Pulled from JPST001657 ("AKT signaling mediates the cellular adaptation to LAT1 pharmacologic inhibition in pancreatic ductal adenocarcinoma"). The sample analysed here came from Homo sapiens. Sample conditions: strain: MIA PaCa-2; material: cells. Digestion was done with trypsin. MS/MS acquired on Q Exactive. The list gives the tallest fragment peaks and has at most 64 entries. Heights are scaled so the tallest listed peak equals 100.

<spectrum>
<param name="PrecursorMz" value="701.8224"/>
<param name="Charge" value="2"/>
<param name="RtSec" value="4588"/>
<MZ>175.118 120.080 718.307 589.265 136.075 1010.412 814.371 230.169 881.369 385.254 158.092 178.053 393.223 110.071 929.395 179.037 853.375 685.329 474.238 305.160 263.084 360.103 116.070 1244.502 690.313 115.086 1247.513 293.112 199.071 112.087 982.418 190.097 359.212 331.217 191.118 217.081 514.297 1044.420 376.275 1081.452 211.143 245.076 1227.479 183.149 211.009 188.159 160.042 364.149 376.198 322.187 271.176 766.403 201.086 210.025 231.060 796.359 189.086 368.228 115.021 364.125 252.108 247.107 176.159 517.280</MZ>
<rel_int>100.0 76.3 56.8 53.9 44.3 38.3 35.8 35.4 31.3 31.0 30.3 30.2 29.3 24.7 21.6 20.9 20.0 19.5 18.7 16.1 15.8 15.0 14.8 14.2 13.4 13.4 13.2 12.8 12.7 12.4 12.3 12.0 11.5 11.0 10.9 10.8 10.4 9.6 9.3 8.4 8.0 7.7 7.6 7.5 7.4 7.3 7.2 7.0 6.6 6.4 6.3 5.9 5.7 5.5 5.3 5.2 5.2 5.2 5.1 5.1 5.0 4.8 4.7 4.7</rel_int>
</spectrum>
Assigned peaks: y1 +R = 175.118, y2 +F = 322.187, y3 +A = 393.223, y5 +YE = 685.329, y6 +E = 814.371, y7 +D = 929.395, y8 +D = 1044.420, b1 +(+229.16)-E = 359.212, b2 +D = 474.238, b3 +D = 589.265, b4 +E = 718.307, b5 +Y = 881.369, b6 +E = 1010.412, b7 +A = 1081.452, y1-NH3 = 158.092, y2-NH3 = 305.160, y3-NH3 = 376.198, y6-H2O = 796.359, a1 = 331.217, a4 = 690.313, a5 = 853.375, a6 = 982.418, EA internal = 201.086, DE-CO internal = 217.081, DD internal = 231.060, DE internal = 245.076, EY internal = 293.112, DDE internal = 360.103, YEA internal = 364.149, immonium R-NH3 = 112.087, immonium F = 120.080, immonium Y = 136.075, intact tag = 230.169
What it could be:
- (+229.16)-EDDEYEAFR | high, 99%
Formula: C58[13C]4H88N13[15N]O23
Monoisotopic mass: 1401.6251 Da
Intensity explained: 70%
Cleavages seen: 8 of 8
Taxon: Homo sapiens
Neutral mass: 1401.630 Da